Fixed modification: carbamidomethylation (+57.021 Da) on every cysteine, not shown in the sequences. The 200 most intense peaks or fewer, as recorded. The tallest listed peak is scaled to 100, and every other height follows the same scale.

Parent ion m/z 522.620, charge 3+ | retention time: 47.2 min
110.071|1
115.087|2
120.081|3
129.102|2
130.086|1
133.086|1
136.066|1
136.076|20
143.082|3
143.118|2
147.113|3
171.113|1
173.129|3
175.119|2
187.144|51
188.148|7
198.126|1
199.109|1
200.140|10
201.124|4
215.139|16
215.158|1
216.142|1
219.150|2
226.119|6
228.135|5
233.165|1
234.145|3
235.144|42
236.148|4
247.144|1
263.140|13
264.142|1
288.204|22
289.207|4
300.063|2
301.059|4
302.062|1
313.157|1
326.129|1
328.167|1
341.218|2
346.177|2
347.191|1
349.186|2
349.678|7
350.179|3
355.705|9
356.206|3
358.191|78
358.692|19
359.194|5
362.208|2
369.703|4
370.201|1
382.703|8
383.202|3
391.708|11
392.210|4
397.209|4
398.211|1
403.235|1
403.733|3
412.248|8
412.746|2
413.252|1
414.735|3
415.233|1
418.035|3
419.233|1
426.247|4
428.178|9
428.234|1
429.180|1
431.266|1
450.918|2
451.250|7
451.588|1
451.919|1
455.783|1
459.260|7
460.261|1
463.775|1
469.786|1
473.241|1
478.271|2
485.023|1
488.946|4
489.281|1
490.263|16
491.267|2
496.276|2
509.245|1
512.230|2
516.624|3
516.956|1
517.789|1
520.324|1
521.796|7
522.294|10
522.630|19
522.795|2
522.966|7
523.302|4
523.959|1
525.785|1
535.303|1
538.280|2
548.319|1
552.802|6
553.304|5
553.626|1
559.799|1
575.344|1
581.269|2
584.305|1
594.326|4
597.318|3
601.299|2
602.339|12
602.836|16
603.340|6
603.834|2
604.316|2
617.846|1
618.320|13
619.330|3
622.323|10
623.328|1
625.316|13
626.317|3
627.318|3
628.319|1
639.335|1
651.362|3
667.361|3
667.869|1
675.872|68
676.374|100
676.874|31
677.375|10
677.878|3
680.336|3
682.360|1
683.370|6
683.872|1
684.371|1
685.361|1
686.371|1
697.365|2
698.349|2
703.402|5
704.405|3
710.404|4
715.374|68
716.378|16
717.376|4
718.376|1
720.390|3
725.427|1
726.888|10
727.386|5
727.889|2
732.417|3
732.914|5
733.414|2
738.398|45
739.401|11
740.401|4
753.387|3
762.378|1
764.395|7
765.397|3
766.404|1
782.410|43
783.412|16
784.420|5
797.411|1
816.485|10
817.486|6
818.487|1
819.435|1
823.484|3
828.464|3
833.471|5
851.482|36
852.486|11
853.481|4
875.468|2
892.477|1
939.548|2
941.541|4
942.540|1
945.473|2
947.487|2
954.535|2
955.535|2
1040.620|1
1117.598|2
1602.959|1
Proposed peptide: LSMGHVLIPQSDLR, probability 99%
Mods: none; Formula: C68H116N20O20S; Source protein: Pre-mRNA-processing-splicing factor 8 (PRPF8, Q6P2Q9); Position in protein: 1328-1341; Protein's organism: Homo sapiens; Measured neutral mass: 1564.838 Da
Ions assigned: 358.19 -> y6++, 715.37 -> y6, 738.40 -> b7, 851.48 -> b8, 288.20 -> y2, 358.69 -> y6++ isotope, 716.38 -> y6 isotope, 490.26 -> y4, 618.32 -> y5, 625.32 -> b6, 852.49 -> b8 isotope, 739.40 -> b7 isotope, 726.89 -> y13++, 428.18 -> internal PQSD, 349.68 -> y6-NH3++, 683.37 -> y12++, 359.19 -> y6++ 2nd isotope, 833.47 -> b8-H2O, 727.39 -> y13++ isotope, 740.40 -> b7 2nd isotope, 710.40 -> a7, 426.25 -> b8++, 369.70 -> b7++, 201.12 -> b2, 717.38 -> y6 2nd isotope, 941.54 -> y8, 289.21 -> y2 isotope, 626.32 -> b6 isotope, 823.48 -> a8, 173.13 -> a2, 619.33 -> y5 isotope, 828.46 -> y7, 720.39 -> b7-H2O, 597.32 -> a6, 627.32 -> b6 2nd isotope, 350.18 -> y6-NH3++ isotope, 414.74 -> y7++, 697.37 -> y6-H2O, 175.12 -> y1, 727.89 -> y13++ 2nd isotope, 601.30 -> y5-NH3, 491.27 -> y4 isotope, 698.35 -> y6-NH3, 349.19 -> y6-H2O++, 403.24 -> y3, 429.18 -> internal PQSD isotope, 473.24 -> y4-NH3, 326.13 -> internal MGH, 617.85 -> y11++, 942.54 -> y8 isotope, 683.87 -> y12++ isotope, 313.16 -> b6++, 684.37 -> y12++ 2nd isotope, 628.32 -> b6 3rd isotope, 370.20 -> b7++ isotope, 110.07 -> imm H, 718.38 -> y6 3rd isotope, 415.23 -> y7++ isotope, 1040.62 -> y9

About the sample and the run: Species: Homo sapiens. Fragment ions were generated by HCD.